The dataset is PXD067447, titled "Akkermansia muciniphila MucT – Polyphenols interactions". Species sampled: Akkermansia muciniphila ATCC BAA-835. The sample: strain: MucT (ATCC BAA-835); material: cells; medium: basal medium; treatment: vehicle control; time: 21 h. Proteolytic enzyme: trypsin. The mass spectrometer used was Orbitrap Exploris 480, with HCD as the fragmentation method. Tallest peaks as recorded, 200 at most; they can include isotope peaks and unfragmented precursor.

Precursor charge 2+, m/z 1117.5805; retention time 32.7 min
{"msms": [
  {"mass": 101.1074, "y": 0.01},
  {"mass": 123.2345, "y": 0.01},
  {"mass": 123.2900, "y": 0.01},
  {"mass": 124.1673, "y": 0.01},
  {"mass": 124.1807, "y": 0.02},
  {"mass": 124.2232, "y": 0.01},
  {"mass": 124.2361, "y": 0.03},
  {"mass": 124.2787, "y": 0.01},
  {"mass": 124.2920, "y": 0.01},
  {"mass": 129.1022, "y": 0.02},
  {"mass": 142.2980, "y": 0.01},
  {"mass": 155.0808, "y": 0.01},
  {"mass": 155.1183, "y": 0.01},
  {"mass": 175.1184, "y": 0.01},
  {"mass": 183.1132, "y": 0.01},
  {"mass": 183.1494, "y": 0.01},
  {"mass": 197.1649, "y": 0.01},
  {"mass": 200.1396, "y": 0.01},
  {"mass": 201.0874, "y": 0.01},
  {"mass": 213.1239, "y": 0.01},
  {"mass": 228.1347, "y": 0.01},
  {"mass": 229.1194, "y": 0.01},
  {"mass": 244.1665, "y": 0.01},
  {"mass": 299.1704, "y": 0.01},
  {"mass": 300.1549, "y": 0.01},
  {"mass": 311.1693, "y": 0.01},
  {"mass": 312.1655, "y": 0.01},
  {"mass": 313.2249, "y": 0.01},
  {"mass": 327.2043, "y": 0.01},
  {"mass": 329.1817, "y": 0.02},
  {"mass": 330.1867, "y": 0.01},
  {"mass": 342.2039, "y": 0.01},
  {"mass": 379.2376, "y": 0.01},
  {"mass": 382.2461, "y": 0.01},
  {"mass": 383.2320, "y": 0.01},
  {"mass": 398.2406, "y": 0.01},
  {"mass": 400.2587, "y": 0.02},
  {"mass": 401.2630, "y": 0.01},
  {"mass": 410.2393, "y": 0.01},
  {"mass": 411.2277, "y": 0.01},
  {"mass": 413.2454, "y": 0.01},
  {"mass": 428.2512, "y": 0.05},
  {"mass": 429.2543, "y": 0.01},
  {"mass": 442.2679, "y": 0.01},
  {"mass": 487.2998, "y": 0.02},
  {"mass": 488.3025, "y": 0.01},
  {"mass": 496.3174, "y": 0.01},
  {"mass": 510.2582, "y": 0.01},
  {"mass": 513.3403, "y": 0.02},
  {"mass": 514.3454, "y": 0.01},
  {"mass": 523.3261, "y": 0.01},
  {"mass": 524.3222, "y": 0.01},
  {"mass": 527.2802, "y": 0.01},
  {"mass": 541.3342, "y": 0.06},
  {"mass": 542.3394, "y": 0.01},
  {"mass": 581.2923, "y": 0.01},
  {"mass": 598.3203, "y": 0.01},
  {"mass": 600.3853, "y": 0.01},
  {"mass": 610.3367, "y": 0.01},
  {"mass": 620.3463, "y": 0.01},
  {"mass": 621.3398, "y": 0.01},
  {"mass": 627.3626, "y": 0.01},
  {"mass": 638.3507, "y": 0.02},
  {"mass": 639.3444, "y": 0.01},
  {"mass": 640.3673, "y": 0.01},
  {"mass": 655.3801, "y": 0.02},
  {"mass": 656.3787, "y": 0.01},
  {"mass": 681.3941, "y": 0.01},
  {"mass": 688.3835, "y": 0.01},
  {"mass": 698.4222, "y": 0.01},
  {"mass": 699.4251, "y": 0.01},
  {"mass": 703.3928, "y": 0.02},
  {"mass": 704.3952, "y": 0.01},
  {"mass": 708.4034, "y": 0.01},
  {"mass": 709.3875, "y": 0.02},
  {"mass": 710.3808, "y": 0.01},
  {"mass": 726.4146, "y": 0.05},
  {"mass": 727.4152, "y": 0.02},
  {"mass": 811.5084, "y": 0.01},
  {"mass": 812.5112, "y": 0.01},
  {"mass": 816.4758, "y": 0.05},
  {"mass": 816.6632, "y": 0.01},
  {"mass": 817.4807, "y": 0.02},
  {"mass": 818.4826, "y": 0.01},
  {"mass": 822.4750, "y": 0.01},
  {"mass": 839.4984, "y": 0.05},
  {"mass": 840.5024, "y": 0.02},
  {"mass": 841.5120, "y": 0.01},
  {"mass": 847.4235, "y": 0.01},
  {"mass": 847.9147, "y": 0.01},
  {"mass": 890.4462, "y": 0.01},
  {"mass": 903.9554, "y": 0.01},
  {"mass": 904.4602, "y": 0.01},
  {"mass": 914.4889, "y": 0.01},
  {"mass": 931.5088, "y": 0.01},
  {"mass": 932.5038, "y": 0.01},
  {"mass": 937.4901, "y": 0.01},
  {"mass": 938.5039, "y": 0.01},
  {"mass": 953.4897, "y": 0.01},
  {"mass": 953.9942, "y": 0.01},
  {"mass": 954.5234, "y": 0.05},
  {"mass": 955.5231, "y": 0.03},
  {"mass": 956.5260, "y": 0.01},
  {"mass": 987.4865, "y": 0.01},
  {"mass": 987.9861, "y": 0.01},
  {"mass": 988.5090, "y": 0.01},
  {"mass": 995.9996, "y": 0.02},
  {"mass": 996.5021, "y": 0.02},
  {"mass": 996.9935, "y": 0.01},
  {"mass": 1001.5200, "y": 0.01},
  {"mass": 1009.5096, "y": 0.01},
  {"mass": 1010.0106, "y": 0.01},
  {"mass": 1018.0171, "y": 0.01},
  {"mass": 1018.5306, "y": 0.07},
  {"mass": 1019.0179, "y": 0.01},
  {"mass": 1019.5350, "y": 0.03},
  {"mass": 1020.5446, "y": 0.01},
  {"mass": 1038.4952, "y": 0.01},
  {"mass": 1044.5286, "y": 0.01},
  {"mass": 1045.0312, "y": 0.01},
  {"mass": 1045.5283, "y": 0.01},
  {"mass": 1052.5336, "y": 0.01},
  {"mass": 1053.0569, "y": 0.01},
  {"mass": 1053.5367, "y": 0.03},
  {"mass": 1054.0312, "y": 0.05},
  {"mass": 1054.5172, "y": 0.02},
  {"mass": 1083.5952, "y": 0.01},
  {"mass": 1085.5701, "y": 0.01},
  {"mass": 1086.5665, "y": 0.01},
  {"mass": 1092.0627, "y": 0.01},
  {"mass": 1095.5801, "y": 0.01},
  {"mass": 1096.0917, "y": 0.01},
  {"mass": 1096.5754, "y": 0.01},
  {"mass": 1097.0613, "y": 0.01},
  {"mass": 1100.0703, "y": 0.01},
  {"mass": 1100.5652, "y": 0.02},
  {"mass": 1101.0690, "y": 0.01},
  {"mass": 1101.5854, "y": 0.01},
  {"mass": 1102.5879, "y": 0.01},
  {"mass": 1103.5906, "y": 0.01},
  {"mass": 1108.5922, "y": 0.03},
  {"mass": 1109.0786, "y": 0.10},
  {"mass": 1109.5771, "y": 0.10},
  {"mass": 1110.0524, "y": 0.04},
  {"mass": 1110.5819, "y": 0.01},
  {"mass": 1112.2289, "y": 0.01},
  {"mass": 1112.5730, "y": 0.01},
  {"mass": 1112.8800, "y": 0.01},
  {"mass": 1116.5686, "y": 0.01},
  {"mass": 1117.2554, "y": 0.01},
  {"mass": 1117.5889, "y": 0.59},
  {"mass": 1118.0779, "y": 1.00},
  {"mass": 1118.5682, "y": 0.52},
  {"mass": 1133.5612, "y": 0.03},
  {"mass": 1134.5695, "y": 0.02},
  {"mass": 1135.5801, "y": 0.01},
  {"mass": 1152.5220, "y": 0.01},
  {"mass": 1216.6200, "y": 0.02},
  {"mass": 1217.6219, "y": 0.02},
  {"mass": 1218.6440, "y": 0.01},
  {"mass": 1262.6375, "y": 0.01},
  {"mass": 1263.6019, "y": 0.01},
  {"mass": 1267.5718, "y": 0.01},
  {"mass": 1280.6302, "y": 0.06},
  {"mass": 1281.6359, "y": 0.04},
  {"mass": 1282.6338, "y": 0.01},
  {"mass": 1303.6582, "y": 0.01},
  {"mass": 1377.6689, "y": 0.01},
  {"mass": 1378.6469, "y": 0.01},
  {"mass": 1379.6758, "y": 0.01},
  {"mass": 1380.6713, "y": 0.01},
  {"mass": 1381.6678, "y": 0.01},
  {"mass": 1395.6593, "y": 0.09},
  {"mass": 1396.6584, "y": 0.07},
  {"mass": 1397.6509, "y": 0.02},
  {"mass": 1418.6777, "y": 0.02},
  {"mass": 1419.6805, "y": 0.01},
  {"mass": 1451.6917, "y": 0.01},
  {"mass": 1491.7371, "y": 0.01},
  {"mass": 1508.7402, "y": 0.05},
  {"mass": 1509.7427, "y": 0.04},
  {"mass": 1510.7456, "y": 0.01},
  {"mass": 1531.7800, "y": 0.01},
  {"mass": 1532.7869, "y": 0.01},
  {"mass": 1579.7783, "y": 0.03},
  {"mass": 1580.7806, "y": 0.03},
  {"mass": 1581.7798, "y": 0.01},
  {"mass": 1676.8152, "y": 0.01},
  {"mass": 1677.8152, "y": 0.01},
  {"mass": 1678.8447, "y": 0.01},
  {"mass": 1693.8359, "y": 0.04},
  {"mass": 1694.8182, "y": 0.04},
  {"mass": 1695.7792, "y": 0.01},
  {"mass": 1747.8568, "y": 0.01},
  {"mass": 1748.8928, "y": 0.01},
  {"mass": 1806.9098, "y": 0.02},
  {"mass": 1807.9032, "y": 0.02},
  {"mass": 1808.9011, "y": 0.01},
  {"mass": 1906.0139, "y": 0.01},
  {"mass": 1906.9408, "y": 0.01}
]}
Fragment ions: a(1) = 101.1074 | y(1)-H2O = 129.1022 | b(2)-NH3 = 183.1132 | b(2) = 200.1396 | internal AE = 201.0874 | internal LN = 228.1347 | internal EV = 229.1194 | y(2) = 244.1665 | internal LNA = 299.1704 | internal AEV = 300.1549 | b(3)-H2O = 311.1693 | internal VLN = 327.2043 | b(3) = 329.1817 | internal LCI = 330.1867 | internal EVL = 342.2039 | internal VLNA = 398.2406 | a(4) = 400.2587 | a(4) iso1 = 401.2630 | b(4)-H2O = 410.2393 | b(4)-NH3 = 411.2277 | b(4) = 428.2512 | b(4) iso1 = 429.2543 | y(4) = 487.2998 | y(4) iso1 = 488.3025 | a(5) = 513.3403 | a(5) iso1 = 514.3454 | b(5)-H2O = 523.3261 | b(5) = 541.3342 | b(5) iso1 = 542.3394 | y(5) = 600.3853 | b(6)-NH3 = 638.3507 | b(6) = 655.3801 | b(6) iso1 = 656.3787 | a(7) = 698.4222 | a(7) iso1 = 699.4251 | y(6) = 703.3928 | y(6) iso1 = 704.3952 | b(7)-H2O = 708.4034 | b(7)-NH3 = 709.3875 | b(7) = 726.4146 | b(7) iso1 = 727.4152 | a(8) = 811.5084 | a(8) iso1 = 812.5112 | y(7) = 816.4758 | y(7) iso1 = 817.4807 | y(7) iso2 = 818.4826 | b(8)-NH3 = 822.4750 | b(8) = 839.4984 | b(8) iso1 = 840.5024 | b(8) iso2 = 841.5120 | y(16)++ = 903.9554 | y(16)++ iso1 = 904.4602 | y(8) = 931.5088 | y(8) iso1 = 932.5038 | b(9)-NH3 = 937.4901 | y(17)++ = 953.4897 | y(17)++ iso1 = 953.9942 | b(9) = 954.5234 | b(9) iso1 = 955.5231 | b(9) iso2 = 956.5260 | b(18)-NH3++ = 987.4865 | b(18)-NH3++ iso1 = 987.9861 | b(18)++ = 995.9996 | b(18)++ iso1 = 996.5021 | y(18)++ = 1018.0171 | y(9) = 1018.5306 | y(9) iso1 = 1019.5350 | y(9) iso2 = 1020.5446 | b(19)++ = 1044.5286 | b(19)++ iso1 = 1045.0312 | b(19)++ iso2 = 1045.5283 | y(19)++ = 1053.5367 | y(19)++ iso1 = 1054.0312 | b(10) = 1101.5854 | b(10) iso1 = 1102.5879 | b(10) iso2 = 1103.5906 | y(10) = 1133.5612 | y(10) iso1 = 1134.5695 | y(10) iso2 = 1135.5801 | b(11) = 1216.6200 | b(11) iso1 = 1217.6219 | y(11)-NH3 = 1263.6019 | y(11) = 1280.6302 | y(11) iso1 = 1281.6359 | y(11) iso2 = 1282.6338 | b(12) = 1303.6582 | y(12) = 1395.6593 | y(12) iso1 = 1396.6584 | y(12) iso2 = 1397.6509 | b(13) = 1418.6777 | b(13) iso1 = 1419.6805 | y(13) = 1508.7402 | y(13) iso1 = 1509.7427 | y(13) iso2 = 1510.7456 | y(14) = 1579.7783 | y(14) iso1 = 1580.7806 | y(14) iso2 = 1581.7798 | y(15) = 1693.8359 | b(16) = 1747.8568 | y(16) = 1806.9098 | y(16) iso1 = 1807.9032 | y(16) iso2 = 1808.9011
ID: KAEVLNAIDFDSDLCISRPK (confidence 0.99)
Elemental formula: C97H160N26O32S
Monoisotopic mass: 2233.1413 Da
Mass error: +2.3 ppm
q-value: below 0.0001
Organism: Akkermansia muciniphila